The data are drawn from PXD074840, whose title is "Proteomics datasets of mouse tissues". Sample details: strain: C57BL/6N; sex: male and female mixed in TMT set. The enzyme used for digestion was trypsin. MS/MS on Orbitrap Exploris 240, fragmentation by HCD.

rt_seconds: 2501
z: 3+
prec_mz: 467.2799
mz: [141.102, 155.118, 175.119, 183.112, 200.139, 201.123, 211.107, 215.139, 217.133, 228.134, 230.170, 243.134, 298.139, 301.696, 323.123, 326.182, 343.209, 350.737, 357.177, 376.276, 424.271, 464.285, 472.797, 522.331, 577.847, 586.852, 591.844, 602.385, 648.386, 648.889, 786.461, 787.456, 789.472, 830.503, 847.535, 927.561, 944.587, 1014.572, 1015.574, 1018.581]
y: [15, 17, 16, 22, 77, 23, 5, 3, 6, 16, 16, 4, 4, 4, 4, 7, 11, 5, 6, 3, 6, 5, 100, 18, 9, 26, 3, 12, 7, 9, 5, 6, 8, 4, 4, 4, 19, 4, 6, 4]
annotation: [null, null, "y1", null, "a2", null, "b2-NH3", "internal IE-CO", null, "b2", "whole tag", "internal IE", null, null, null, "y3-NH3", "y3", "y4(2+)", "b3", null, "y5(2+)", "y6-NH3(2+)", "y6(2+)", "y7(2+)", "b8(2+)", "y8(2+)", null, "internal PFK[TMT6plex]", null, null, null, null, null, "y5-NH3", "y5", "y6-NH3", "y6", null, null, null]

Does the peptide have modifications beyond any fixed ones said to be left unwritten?
Yes, the peptide is modified: a TMT 6/10/11-plex tag on K7.

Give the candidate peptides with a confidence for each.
{"NIEVPFK[TMT6plex]PAR": "firm, 99%"}

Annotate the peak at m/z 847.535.
Assignment for m/z 847.535: y5, i.e. the last 5 residues (FKPAR), charge 1+.

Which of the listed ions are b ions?
b2, b3 and b8.